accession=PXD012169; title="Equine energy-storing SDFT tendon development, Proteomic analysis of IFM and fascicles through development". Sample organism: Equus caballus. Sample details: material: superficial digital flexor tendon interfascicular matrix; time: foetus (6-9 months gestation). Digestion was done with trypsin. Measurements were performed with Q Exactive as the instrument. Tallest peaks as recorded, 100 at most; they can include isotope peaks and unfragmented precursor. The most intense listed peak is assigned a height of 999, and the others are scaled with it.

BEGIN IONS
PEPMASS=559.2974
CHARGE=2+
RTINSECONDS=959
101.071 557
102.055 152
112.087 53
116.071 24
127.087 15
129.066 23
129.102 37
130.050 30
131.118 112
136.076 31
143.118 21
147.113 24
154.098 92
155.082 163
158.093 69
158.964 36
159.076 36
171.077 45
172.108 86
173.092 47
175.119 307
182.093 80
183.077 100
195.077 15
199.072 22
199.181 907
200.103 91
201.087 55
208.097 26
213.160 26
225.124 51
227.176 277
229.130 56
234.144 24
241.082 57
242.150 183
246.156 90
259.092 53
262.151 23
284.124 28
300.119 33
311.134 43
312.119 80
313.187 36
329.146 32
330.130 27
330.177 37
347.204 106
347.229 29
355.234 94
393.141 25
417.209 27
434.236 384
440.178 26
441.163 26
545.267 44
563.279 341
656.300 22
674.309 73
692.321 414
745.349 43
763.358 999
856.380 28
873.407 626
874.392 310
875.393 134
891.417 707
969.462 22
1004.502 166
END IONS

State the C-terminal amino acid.
Arginine [R].

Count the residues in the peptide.
Its length is 10 residues.

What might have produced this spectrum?
* ILQAEESTAR (prob. 99%)

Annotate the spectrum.
y1 (175.119), y2 (246.156), y3 (347.204), y4 (434.236), y5 (563.279), y6 (692.321), y7 (763.358), y8 (891.417), y9 (1004.502), b2 (227.176), b3 (355.234), y1-NH3 (158.093), y2-NH3 (229.130), y3-NH3 (330.177), y4-NH3 (417.209), y5-H2O (545.267), y6-H2O (674.309), y7-H2O (745.349), y8-H2O (873.407), y8-NH3 (874.392), a2 (199.181), int TA-H2O (155.082), int QA-CO (172.108), int TA (173.092), int AE-H2O (183.077), int QA (200.103), int AE (201.087), int EE-H2O (241.082), int LQ (242.150), int EE (259.092), int QAE-H2O (311.134), int AEE-H2O (312.119), int LQA (313.187), int QAE (329.146), int AEE (330.130), imm Q (101.071), imm E (102.055), imm R-NH3 (112.087), y8-NH3 iso1 (875.393)

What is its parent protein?
Cytoskeleton associated protein 4 (CKAP4, F6VUR4), residues 339 to 348.

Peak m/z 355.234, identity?
The ion b3 accounts for m/z 355.234: the first 3 residues (ILQ), charge 1+.